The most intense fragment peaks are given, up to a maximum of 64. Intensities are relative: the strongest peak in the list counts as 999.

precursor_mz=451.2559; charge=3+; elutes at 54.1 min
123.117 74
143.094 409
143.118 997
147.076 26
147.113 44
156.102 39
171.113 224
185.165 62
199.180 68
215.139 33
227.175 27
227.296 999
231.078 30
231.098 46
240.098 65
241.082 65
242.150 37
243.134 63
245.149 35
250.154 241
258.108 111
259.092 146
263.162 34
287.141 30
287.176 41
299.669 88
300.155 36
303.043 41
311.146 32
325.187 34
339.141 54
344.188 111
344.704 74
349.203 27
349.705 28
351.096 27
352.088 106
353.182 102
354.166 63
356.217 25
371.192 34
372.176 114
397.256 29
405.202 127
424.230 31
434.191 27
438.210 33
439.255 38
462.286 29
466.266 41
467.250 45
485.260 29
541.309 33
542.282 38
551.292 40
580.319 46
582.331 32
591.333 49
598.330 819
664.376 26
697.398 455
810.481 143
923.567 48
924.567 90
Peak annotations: 143.118 a2, 598.330 y6, 697.398 y7, 171.113 b2, 259.092 int(EQ[Deamidated]), 810.481 y8, 372.176 int(LEQ[Deamidated]), 299.669 y6²⁺, 199.180 int(LL-CO), 241.082 int(EQ[Deamidated]-H2O), 243.134 int(LE), 354.166 int(LEQ[Deamidated]-H2O), 339.141 int(GGSH), 591.333 y11²⁺, 923.567 y9, 580.319 y6-H2O, 231.098 int(EQ[Deamidated]-CO), 147.113 y1, 542.282 b5, 300.155 b3, 541.309 y5, 215.139 int(LE-CO), 485.260 int(LEQ[Deamidated]L), 397.256 y3, 462.286 y9²⁺, 349.203 y7²⁺, 227.175 int(LL), 356.217 int(Q[Deamidated]LL)
What it could be: {"GLEQ[Deamidated]LLVGGSHLK": "high, 99%"}
Calculated monoisotopic mass: 1350.7507 Da; Precursor mass error: -3.6 ppm; Share of listed intensity explained: 53%; Bond coverage: 9 of 12; Taxon: Homo sapiens; Precursor neutral mass: 1350.746 Da; Residues the ladder does not order: G1-L2, G9-S10, H11-L12

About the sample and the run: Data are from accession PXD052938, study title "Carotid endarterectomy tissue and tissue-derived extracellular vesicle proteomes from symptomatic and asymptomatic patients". Species sampled: Homo sapiens. Cleavage enzyme: trypsin. How were the spectra acquired? On Orbitrap Exploris 480, using HCD.